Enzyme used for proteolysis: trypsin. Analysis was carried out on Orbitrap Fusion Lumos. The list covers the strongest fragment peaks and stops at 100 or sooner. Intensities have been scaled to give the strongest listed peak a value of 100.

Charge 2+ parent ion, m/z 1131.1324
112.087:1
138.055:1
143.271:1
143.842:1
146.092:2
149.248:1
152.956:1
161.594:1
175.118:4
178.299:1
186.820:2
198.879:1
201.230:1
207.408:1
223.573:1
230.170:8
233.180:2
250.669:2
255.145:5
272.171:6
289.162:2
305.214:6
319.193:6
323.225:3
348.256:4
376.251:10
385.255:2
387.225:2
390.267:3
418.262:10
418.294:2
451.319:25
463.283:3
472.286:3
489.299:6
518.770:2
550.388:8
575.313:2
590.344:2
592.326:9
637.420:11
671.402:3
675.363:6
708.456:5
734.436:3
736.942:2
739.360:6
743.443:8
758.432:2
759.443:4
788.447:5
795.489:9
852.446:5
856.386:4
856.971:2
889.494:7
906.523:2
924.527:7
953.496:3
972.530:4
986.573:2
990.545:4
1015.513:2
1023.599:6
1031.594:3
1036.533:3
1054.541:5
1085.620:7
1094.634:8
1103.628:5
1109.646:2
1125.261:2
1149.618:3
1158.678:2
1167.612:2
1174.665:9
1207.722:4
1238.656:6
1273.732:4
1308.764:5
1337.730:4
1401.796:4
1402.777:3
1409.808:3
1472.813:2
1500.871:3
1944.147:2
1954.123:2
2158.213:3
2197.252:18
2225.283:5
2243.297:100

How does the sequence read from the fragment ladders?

The precursor at m/z 1131.1324 with charge 2+ has a neutral mass of 2260.250 Da.

Start at 19.018 (water plus a proton) and follow the y series from the C-terminus:
y1 451.319: +432.301 = K(+304.21)
y2 550.388: +99.069 = V
y3 637.420: +87.032 = S
y4 708.456: +71.036 = A
y5 795.489: +87.033 = S
y6 924.527: +129.038 = E
y7 1023.599: +99.072 = V
y8 1094.634: +71.035 = A
y9 1207.722: +113.088 = L/I
y10 1308.764: +101.042 = T
y11 1409.808: +101.044 = T
Intact peptide (MH+) less the final y ion: 851.45 = an unresolved gap

The b ladder begins at 1.007 (a proton) and is read from the N-terminus:
b1 376.251: +375.244 = A with the terminal +304.21
b2 463.283: +87.032 = S
b3 592.326: +129.043 = E
b4 739.360: +147.034 = M(+15.99)
b5 852.446: +113.086 = L/I
b6 953.496: +101.050 = T
b7 1054.541: +101.045 = T
b9 1238.656: +184.115 = a mass that would fit A + L/I
b10 1337.730: +99.074 = V

Spectrum assigned to [TMTpro]-ASEM[Oxidation]ITTLAVESASVK[TMTpro] (calc. 2260.248 Da). Note that the steps do not separate L from I.

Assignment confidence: almost certain
Marked peaks:
451.319 y1
550.388 y2
637.420 y3
708.456 y4
795.489 y5
924.527 y6
1023.599 y7
1094.634 y8
1207.722 y9
1308.764 y10
1409.808 y11
376.251 b1
463.283 b2
592.326 b3
739.360 b4
852.446 b5
953.496 b6
1054.541 b7
1238.656 b9
1337.730 b10
906.523 y6-H2O
675.363 b4-CH4SO
788.447 b5-CH4SO
889.494 b6-CH4SO
990.545 b7-CH4SO
1036.533 b7-H2O
1103.628 b8-CH4SO
1149.618 b8-H2O
1174.665 b9-CH4SO
1273.732 b10-CH4SO
1402.777 b11-CH4SO
348.256 a1
387.225 internal TTLA
305.214 whole tag